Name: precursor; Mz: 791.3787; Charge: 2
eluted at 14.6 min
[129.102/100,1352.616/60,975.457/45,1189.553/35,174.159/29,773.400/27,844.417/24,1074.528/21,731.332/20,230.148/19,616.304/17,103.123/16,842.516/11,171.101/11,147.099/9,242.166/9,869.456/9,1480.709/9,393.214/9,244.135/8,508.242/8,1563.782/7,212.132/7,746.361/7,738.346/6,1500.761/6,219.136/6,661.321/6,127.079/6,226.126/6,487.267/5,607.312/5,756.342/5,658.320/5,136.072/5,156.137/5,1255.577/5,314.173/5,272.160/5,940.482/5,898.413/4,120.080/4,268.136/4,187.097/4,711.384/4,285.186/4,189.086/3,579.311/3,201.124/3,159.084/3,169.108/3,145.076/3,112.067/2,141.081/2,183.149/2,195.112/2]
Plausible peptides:
1. TKYDVMIDEQSPR | 99%
Chemical formula: C67H108N18O24S | Precursor mass error: -4.8 ppm | Intensity explained: 44% | Backbone bonds with an ion: 9 of 12 | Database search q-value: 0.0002 | Residues whose order the peaks leave open: Q10-R13
Interpreted peaks:
230.148 b2
393.214 b3
487.267 y4
508.242 b4
579.311 a5
607.312 b5
616.304 y5
731.332 y6
738.346 b6
844.417 y7
975.457 y8
1074.528 y9
1189.553 y10
1352.616 y11
1480.709 y12

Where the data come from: Digestion enzyme: trypsin.